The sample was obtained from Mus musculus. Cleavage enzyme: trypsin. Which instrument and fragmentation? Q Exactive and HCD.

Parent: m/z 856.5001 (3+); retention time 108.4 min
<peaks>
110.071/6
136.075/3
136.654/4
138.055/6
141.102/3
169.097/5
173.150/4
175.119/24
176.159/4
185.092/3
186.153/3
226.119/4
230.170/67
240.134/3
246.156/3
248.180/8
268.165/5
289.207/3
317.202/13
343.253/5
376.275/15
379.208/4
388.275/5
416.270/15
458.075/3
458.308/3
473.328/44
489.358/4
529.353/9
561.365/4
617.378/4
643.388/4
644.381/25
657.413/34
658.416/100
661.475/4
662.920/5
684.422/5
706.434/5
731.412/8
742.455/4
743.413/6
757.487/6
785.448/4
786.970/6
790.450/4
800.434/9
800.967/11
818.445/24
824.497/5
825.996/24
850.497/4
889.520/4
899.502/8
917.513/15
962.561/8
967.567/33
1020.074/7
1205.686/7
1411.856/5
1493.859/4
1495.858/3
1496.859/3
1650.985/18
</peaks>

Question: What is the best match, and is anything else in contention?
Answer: [+229.1629]-SVIDSSVPAASK[+229.1629]PQVNALVAR, probability 0.99

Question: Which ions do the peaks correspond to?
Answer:
230.170: cleaved tag
967.567: y9
644.381: b4
825.996: y14++
818.445: b6
175.119: y1
1650.985: y14
416.270: b2
917.513: b7
317.202: b1
800.967: b12++
529.353: b3
800.434: b6-H2O
962.561: y17++
899.502: b7-H2O
731.412: b5
1020.074: b16++
169.097: int PA
662.920: y10++
684.422: int PAASK[+229.1629]
268.165: int VPA
706.434: y11++
1411.856: y11
388.275: a2
889.520: a7
643.388: y6
226.119: int PQ
790.450: a6
850.497: precursor-H2O+++
742.455: y7
289.207: a1
240.134: int PAA
458.308: y4
246.156: y2
141.102: int PA-CO